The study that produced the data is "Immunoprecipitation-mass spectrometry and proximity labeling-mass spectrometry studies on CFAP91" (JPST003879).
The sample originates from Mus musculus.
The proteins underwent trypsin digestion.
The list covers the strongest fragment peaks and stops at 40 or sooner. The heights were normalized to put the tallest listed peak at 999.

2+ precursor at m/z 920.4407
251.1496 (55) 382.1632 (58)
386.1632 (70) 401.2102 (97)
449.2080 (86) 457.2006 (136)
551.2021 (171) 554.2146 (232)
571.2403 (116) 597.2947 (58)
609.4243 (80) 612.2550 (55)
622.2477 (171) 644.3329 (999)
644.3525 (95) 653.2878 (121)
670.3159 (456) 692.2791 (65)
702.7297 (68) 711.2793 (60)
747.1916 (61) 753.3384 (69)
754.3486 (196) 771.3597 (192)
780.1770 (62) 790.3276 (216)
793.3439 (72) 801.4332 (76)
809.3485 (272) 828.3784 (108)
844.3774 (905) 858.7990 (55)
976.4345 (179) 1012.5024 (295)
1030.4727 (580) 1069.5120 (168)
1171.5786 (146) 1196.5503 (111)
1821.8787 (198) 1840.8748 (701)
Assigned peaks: 644.33 = y6; 1012.50 = y10; 1069.51 = y11 +G; 386.16 = b4; 457.20 = b5 +A; 571.24 = b6 +N; 670.32 = b7 +V; 771.36 = b8 +T; 828.38 = b9 +G; 1196.55 = b13; 554.21 = b6-17; 653.29 = b7-17; 753.34 = b8-18
Match: [Carbamidomethyl]-GAEAANVTGPDGVPVEGSR
Conf.: 0.20
Other possibilities: GAE[Carbamidomethyl]AANVTGPDGVPVEGSR 0.10
Too few site-determining ions to place the modification firmly.